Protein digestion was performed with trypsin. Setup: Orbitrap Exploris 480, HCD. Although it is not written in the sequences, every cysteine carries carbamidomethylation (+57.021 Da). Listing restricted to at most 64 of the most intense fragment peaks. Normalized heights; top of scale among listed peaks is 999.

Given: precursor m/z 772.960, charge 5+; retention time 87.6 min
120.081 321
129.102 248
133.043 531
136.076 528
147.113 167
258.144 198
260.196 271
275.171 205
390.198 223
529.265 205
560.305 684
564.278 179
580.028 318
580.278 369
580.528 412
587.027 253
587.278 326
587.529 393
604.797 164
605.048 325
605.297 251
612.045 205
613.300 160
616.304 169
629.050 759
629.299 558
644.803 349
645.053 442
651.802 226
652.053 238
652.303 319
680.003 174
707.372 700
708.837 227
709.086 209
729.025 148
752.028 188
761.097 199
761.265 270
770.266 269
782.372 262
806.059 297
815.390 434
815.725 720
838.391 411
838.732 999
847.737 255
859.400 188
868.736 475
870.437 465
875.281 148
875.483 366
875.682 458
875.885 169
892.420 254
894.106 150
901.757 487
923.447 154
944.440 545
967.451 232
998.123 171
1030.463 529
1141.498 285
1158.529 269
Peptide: VCLERQRDAVLM[Oxidation]PCRHFCVCVQCYFGLDQK (90%)
Modifications: oxidation on M12; Chemical formula: C163H258N50O47S6; Calculated mass: 3859.7660 Da; Measured neutral mass: 3859.764 Da; Order taken from the database: V1-D8, A9-H16, G26-L27
Fragment matches: [(120.081, "immonium F"), (129.102, "y1-H2O"), (133.043, "immonium C(cam)"), (136.076, "immonium Y"), (147.113, "y1"), (258.144, "y2-NH3"), (275.171, "y2"), (390.198, "y3"), (529.265, "b8^2"), (560.305, "y5"), (629.299, "y10^2"), (680.003, "b16^3"), (707.372, "y6"), (729.025, "b17^3"), (782.372, "b18^3"), (815.390, "b19^3"), (815.725, "b19^3+i"), (868.736, "b20^3"), (870.437, "y7"), (901.757, "b21^3"), (944.440, "b22^3"), (1030.463, "y8"), (1141.498, "y9-NH3"), (1158.529, "y9")]